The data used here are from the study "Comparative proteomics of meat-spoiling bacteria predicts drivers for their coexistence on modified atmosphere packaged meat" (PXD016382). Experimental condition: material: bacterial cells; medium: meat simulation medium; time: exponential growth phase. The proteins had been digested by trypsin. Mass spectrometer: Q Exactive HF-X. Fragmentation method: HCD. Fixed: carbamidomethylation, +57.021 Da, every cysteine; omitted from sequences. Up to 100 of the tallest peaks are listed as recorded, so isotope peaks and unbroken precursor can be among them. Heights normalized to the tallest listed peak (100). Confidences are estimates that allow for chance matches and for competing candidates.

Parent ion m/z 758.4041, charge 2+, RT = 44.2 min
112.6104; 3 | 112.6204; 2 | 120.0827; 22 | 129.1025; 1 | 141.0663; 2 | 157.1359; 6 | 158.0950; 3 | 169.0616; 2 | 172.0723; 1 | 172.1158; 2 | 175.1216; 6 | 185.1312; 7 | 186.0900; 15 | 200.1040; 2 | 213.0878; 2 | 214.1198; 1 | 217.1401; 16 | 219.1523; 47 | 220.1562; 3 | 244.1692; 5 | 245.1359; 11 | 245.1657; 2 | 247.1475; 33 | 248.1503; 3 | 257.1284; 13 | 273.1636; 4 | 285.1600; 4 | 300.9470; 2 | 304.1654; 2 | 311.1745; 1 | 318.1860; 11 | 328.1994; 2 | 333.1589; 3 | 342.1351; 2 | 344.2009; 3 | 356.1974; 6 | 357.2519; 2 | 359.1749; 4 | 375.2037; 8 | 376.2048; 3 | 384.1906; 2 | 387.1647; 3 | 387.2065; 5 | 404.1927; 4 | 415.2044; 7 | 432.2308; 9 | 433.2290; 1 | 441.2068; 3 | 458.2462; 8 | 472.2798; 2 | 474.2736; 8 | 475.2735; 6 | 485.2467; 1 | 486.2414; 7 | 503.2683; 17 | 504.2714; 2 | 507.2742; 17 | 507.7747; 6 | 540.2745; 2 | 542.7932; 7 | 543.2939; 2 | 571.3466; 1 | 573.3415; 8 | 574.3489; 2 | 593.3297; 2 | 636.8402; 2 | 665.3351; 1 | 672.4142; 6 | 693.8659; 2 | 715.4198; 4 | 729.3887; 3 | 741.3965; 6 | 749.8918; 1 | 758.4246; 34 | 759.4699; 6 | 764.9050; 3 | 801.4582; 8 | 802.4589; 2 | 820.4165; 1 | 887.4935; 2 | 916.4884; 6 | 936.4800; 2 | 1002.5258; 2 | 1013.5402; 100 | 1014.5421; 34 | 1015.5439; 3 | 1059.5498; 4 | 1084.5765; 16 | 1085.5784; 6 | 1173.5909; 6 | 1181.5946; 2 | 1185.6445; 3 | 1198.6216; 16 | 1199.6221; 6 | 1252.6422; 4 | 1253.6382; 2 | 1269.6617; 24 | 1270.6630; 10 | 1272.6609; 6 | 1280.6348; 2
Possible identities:
1. FVANAPDEVVVAER, 99%
Modified residues: none | Backbone bonds with an ion: 12 of 13 | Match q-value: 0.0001 | Protein's organism: Brochothrix thermosphacta | Measured neutral mass: 1514.794 Da | Order taken from the database: F1-V2
Fragment assignments: 175.1216 (y(1)) | 304.1654 (y(2)) | 375.2037 (y(3)) | 474.2736 (y(4)) | 573.3415 (y(5)) | 672.4142 (y(6)) | 801.4582 (y(7)) | 916.4884 (y(8)) | 1013.5402 (y(9)) | 507.2742 (y(9)++) | 1084.5765 (y(10)) | 542.7932 (y(10)++) | 1198.6216 (y(11)) | 1269.6617 (y(12)) | 247.1475 (b(2)) | 318.1860 (b(3)) | 432.2308 (b(4)) | 503.2683 (b(5)) | 158.0950 (y(1)-NH3) | 1181.5946 (y(11)-NH3) | 1252.6422 (y(12)-NH3) | 415.2044 (b(4)-NH3) | 486.2414 (b(5)-NH3) | 219.1523 (a(2)) | 475.2735 (a(5)) | 749.8918 (p-NH3++) | 186.0900 (int AN) | 213.0878 (int PD) | 257.1284 (int ANA) | 285.1600 (int VAN) | 342.1351 (int PDE) | 356.1974 (int VANA) | 441.2068 (int PDEV) | 540.2745 (int PDEVV) | 120.0827 (F immonium) | 220.1562 (a(2) isotope) | 248.1503 (b(2) isotope) | 376.2048 (y(3) isotope) | 504.2714 (b(5) isotope) | 507.7747 (y(9)++ isotope) | 543.2939 (y(10)++ isotope) | 574.3489 (y(5) isotope) | 802.4589 (y(7) isotope) | 1014.5421 (y(9) isotope) | 1015.5439 (y(9) 2nd isotope) | 1085.5784 (y(10) isotope) | 1199.6221 (y(11) isotope) | 1253.6382 (y(12)-NH3 isotope) | 1270.6630 (y(12) isotope)